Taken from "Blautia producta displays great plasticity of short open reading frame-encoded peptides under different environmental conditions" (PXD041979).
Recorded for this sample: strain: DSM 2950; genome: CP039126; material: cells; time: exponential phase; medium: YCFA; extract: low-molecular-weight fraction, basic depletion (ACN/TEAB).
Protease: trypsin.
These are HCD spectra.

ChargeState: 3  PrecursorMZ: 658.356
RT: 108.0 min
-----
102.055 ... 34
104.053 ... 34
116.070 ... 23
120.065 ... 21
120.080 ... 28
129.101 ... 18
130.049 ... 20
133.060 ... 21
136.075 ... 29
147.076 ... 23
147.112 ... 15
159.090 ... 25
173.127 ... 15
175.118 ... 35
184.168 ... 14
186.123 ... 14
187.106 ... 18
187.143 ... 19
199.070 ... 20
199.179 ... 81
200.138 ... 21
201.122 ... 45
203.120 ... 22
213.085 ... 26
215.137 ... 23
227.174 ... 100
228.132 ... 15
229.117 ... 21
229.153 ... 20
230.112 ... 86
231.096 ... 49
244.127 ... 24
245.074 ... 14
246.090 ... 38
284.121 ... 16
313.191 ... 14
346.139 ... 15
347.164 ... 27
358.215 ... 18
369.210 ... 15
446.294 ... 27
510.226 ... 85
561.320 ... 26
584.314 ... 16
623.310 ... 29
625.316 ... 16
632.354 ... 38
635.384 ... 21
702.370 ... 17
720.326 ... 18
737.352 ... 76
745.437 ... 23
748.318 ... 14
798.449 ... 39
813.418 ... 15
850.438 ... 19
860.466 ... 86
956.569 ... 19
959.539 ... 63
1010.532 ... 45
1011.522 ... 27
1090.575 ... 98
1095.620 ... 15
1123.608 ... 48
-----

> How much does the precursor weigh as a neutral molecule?
Result 1972.046 Da; calc: (m/z − 1.00728) × 3.

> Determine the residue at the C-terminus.
Arginine, symbol R.

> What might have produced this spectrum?
* ITIGHLYPDLLNLYGDR [99%]

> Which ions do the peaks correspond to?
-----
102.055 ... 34 [?]
104.053 ... 34 [?]
116.070 ... 23 [?]
120.065 ... 21 [?]
120.080 ... 28 [?]
129.101 ... 18 [?]
130.049 ... 20 [?]
133.060 ... 21 [?]
136.075 ... 29 [imm(Y)]
147.076 ... 23 [?]
147.112 ... 15 [?]
159.090 ... 25 [?]
173.127 ... 15 [?]
175.118 ... 35 [y1]
184.168 ... 14 [?]
186.123 ... 14 [?]
187.106 ... 18 [?]
187.143 ... 19 [a2]
199.070 ... 20 [?]
199.179 ... 81 [?]
200.138 ... 21 [?]
201.122 ... 45 [?]
203.120 ... 22 [?]
213.085 ... 26 [?]
215.137 ... 23 [b2]
227.174 ... 100 [?]
228.132 ... 15 [?]
229.117 ... 21 [?]
229.153 ... 20 [?]
230.112 ... 86 [?]
231.096 ... 49 [?]
244.127 ... 24 [?]
245.074 ... 14 [?]
246.090 ... 38 [?]
284.121 ... 16 [?]
313.191 ... 14 [?]
346.139 ... 15 [?]
347.164 ... 27 [y3]
358.215 ... 18 [?]
369.210 ... 15 [?]
446.294 ... 27 [?]
510.226 ... 85 [y4]
561.320 ... 26 [?]
584.314 ... 16 [?]
623.310 ... 29 [y5]
625.316 ... 16 [?]
632.354 ... 38 [?]
635.384 ... 21 [b6]
702.370 ... 17 [?]
720.326 ... 18 [y6-NH3]
737.352 ... 76 [y6]
745.437 ... 23 [?]
748.318 ... 14 [?]
798.449 ... 39 [b7]
813.418 ... 15 [?]
850.438 ... 19 [y7]
860.466 ... 86 [?]
956.569 ... 19 [?]
959.539 ... 63 [?]
1010.532 ... 45 [b9]
1011.522 ... 27 [?]
1090.575 ... 98 [?]
1095.620 ... 15 [a10]
1123.608 ... 48 [b10]
-----

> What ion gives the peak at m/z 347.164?
m/z 347.164, ion y3, the last 3 residues (GDR), charge 1+.

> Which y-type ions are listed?
y1, y3, y4, y5, y6 and y7.